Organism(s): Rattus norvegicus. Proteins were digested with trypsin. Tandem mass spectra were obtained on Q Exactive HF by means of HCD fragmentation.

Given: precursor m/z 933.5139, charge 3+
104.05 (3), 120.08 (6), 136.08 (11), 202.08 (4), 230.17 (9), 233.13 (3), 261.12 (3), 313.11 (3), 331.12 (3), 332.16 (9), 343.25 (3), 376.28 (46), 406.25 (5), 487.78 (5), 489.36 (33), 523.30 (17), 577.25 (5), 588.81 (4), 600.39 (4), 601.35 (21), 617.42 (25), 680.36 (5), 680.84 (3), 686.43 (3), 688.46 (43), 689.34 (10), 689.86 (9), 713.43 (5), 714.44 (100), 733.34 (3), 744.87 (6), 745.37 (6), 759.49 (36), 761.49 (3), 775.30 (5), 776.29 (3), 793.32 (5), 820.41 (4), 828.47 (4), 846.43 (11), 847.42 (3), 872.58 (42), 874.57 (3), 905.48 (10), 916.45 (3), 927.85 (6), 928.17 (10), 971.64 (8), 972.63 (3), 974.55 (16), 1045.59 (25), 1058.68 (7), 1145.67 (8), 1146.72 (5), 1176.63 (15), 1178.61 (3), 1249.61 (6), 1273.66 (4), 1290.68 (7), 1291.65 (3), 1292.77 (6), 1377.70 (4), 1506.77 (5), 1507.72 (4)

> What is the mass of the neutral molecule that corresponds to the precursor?
(m/z − 1.00728) × 3 = 2797.520 Da.

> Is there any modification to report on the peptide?
Yes, the peptide bears a TMT 6/10/11-plex tag on the N-terminus and a TMT 6/10/11-plex tag on K22.

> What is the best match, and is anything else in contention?
[TMT6plex]-AQTALPYAMNSEFSSVLAAQLK[TMT6plex] (0.99)

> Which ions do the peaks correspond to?
b5 714.44, y1 376.28, y4 688.46, y6 872.58, y5 759.49, y2 489.36, b8 1045.59, y3 617.42, b4 601.35, b7 974.55, b9 1176.63, imm. Y 136.08, tag ion 230.17, internal PYA 332.16, y7 971.64, b10 1290.68, y8 1058.68, p-NH3^3 927.85, y10 1292.77, imm. F 120.08, internal PYAMN 577.25, b11 1377.70, b10-NH3 1273.66, internal NS 202.08, internal NSE 331.12, internal PY-CO 233.13, imm. M 104.05, internal PY 261.12, internal NSE-H2O 313.11

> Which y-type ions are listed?
y1, y2, y3, y4, y5, y6, y7, y8 and y10.

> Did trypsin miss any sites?
The peptide contains none.